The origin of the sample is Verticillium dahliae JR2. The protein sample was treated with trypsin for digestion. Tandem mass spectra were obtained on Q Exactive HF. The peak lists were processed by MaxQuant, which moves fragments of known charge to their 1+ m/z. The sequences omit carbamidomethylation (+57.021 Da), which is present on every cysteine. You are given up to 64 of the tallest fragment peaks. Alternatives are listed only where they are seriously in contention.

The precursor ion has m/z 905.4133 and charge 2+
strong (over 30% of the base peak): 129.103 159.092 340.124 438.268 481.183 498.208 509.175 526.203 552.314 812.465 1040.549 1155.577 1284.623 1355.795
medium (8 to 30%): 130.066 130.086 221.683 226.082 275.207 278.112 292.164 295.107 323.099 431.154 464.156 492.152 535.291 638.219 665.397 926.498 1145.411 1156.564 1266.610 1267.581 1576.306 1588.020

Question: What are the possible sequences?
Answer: (-17.03)-QNNWEDNNFINYKK [confident, 99%]

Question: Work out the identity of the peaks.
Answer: 159.092 imm W, 498.208 a4, 1284.623 y10, 340.124 b3, 1155.577 y9, 552.314 y4, 526.203 b4, 129.103 y1-H2O, 1040.549 y8, 509.175 b4-NH3, 438.268 y3, 812.465 y6, 665.397 y5, 275.207 y2, 1267.581 y10-NH3, 323.099 b3-NH3, 535.291 y4-NH3, 638.219 b5-NH3, 130.086 y1-NH3, 292.164 int YK, 1266.610 y10-H2O, 226.082 b2, 926.498 y7, 278.112 int NY, 431.154 int WED

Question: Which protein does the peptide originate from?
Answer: Aconitate hydratase, mitochondrial (VDGE_02332, A0A444RLH1), residues 42 to 55; number of other genes with the same peptide: 1.

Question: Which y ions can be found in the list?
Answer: y2, y3, y4, y5, y6, y7, y8, y9 and y10.

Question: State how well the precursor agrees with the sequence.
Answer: That is an error of +0.1 ppm, since the calculated m/z is 905.4132.